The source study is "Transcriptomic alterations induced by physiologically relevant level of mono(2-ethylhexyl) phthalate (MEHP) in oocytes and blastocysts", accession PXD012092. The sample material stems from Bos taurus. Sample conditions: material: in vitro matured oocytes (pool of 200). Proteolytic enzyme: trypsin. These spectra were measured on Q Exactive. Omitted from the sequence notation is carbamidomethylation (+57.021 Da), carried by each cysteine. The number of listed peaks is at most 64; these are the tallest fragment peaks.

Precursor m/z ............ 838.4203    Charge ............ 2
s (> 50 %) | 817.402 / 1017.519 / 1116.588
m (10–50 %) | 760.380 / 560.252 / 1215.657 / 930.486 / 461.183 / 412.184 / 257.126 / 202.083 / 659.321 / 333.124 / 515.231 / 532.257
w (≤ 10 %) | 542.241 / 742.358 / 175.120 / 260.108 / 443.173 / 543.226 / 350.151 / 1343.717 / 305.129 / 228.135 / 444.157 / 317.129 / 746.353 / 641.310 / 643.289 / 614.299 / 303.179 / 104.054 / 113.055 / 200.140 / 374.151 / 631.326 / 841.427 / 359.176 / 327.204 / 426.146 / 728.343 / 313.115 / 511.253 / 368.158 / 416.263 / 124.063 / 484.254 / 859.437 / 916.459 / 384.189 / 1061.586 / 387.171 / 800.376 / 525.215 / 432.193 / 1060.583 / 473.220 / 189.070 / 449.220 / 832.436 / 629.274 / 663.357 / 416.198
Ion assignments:
* 175.120 = y1 +R
* 303.179 = y2 +Q
* 416.263 = y3 +L
* 760.380 = y6 +PSC
* 817.402 = y7 +G
* 930.486 = y8 +L
* 1017.519 = y9 +S
* 1116.588 = y10 +V
* 1215.657 = y11 +V
* 1343.717 = y12 +Q
* 202.083 = b3 +SGG
* 333.124 = b4 +M
* 461.183 = b5 +Q
* 560.252 = b6 +V
* 659.321 = b7 +V
* 746.353 = b8 +S
* 859.437 = b9 +L
* 916.459 = b10 +G
* 800.376 = y7-NH3
* 663.357 = y12-H2O++
* 443.173 = b5-H2O
* 444.157 = b5-NH3
* 542.241 = b6-H2O
* 543.226 = b6-NH3
* 641.310 = b7-H2O
* 728.343 = b8-H2O
* 841.427 = b9-H2O
* 305.129 = a4
* 532.257 = a6
* 631.326 = a7
* 189.070 = internal GM
* 200.140 = internal QV-CO
* 228.135 = internal QV
* 260.108 = internal MQ
* 317.129 = internal GMQ
* 327.204 = internal QVV
* 359.176 = internal MQV
* 374.151 = internal GGMQ
* 416.198 = internal GMQV
* 104.054 = M immonium
Assignment: SGGMQVVSLGPSCLQR (99%)
Modified residues: only the fixed ones; Monoisotopic mass: 1674.8182 Da; Intensity explained: 84%; Bond coverage: 11 of 15; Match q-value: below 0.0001; Neutral mass: 1674.826 Da